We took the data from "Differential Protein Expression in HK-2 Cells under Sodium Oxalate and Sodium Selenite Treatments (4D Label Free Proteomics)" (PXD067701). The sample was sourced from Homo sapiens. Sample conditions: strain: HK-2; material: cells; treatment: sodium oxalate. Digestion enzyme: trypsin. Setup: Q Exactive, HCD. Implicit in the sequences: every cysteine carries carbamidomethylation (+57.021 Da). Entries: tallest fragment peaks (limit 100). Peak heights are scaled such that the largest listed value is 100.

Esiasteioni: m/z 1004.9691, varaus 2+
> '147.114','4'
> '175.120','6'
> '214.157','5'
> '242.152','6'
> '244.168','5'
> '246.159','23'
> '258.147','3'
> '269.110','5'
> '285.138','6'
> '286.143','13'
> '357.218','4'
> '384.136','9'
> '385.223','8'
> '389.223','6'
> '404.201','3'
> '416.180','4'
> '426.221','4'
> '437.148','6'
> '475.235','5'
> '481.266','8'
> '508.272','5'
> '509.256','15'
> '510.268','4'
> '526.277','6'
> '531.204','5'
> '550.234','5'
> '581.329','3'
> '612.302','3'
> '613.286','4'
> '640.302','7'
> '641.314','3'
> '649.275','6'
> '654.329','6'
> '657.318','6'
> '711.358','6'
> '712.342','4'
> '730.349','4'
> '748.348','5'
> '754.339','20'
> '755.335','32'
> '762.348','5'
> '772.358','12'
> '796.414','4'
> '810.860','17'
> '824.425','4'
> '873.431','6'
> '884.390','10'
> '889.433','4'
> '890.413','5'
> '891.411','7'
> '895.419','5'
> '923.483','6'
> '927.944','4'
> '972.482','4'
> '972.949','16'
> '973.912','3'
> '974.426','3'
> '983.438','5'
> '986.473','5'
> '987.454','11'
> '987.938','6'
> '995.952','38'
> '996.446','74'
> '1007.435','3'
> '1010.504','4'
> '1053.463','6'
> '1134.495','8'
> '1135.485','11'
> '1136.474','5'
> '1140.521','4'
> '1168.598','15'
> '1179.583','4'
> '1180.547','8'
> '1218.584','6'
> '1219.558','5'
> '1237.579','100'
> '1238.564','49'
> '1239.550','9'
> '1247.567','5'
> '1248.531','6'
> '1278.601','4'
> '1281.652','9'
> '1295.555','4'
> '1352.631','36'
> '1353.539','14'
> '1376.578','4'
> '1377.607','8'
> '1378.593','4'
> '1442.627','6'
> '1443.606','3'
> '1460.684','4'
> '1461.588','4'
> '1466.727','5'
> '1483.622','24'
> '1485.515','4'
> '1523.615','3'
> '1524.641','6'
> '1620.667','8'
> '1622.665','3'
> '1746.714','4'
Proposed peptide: QLFHMDPSGTFVQCDAR
P(correct): 99%
Mods: only the fixed ones | Elemental formula: C86H129N25O27S2 | Precursor error: +15.2 ppm | Intensity explained: 52% | From protein: Proteasome subunit alpha type-5 (PSMA5, P28066) | Protein positions: 152-168 | Residues the ladder does not order: Q1-L2, Q13-D15
Assigned peaks: [(175.120, "y1+"), (214.157, "a2+"), (242.152, "b2+"), (246.159, "y2+"), (269.110, "internal-HM"), (285.138, "internal-FH"), (384.136, "internal-HMD"), (389.223, "b3+"), (416.180, "internal-FHM"), (508.272, "b4-H2O+"), (509.256, "b4-NH3+"), (526.277, "b4+"), (531.204, "internal-FHMD"), (640.302, "b5-NH3+"), (649.275, "y5+"), (657.318, "b5+"), (730.349, "y6-H2O+"), (748.348, "y6+"), (754.339, "b6-H2O+"), (755.335, "b6-NH3+"), (772.358, "b6+"), (810.860, "y14++"), (884.390, "y15++"), (895.419, "y7+"), (995.952, "p-H2O++"), (996.446, "y8+"), (1053.463, "y9+"), (1140.521, "y10+"), (1219.558, "y11-H2O+"), (1237.579, "y11+"), (1483.622, "y13+"), (1620.667, "y14+"), (1746.714, "b15-NH3+")]